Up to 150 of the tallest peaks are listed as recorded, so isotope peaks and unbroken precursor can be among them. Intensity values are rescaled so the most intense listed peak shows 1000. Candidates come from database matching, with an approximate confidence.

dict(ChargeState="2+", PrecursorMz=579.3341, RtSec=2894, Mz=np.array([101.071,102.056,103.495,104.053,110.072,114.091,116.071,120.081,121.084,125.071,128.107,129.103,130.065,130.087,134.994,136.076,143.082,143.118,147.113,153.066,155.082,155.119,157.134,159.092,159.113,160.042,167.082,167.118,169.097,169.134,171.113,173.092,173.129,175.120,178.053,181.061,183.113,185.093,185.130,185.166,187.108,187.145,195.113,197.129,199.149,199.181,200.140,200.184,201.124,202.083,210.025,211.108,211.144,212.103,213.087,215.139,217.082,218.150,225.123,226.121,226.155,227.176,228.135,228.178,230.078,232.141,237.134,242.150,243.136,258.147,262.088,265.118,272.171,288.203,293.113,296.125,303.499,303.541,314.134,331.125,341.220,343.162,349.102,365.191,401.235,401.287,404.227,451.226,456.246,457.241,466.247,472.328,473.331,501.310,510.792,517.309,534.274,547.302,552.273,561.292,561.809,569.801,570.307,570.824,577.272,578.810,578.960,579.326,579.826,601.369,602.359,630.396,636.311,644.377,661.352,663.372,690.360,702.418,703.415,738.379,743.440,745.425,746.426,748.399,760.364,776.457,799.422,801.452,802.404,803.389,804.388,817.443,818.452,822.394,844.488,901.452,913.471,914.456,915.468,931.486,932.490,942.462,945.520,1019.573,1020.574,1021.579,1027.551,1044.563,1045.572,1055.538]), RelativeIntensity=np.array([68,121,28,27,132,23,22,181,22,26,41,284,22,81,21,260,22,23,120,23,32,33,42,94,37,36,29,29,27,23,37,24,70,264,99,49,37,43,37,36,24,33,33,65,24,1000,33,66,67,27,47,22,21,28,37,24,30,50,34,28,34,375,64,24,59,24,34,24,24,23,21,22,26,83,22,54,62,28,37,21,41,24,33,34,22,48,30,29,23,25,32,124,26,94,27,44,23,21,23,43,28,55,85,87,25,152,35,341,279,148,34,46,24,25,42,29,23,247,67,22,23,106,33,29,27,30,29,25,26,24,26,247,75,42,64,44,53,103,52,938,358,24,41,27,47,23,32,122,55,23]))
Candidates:
#1 LLNDTEALIR [0.99]
Molecular formula: C50H88N14O17; Precursor error: +7.3 ppm; Intensity explained: 47%; Protein: Sugar phosphate isomerase/epimerase (KB449_09750, A0ABT6TEY1); Position in protein: 69-78; Observed mass: 1156.654 Da
Annotated peaks: 175.120 y1, 288.203 y2, 401.287 y3, 472.328 y4, 601.369 y5, 702.418 y6, 817.443 y7, 931.486 y8, 466.247 y8^2, 1044.563 y9, 227.176 b2, 341.220 b3, 456.246 b4, 913.471 y8-H2O, 914.456 y8-NH3, 457.241 y8-H2O^2, 1027.551 y9-NH3, 199.181 a2, 570.824 precursor-NH3^2, 157.134 internal AL-CO, 185.130 internal AL, 200.140 internal LN-CO, 202.083 internal ND-CO, 217.082 internal DT, 228.135 internal LN, 230.078 internal ND, 331.125 internal NDT, 343.162 internal LND, 102.056 imm. E, 200.184 a2 13C, 228.178 b2 13C, 473.331 y4 13C, 818.452 y7 13C, 932.490 y8 13C, 1045.572 y9 13C

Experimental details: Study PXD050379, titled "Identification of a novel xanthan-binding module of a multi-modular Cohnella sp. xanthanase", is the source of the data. Taxon: Cohnella sp. Cleavage enzyme: trypsin. MS2 spectra: HCD, acquired on Q Exactive HF.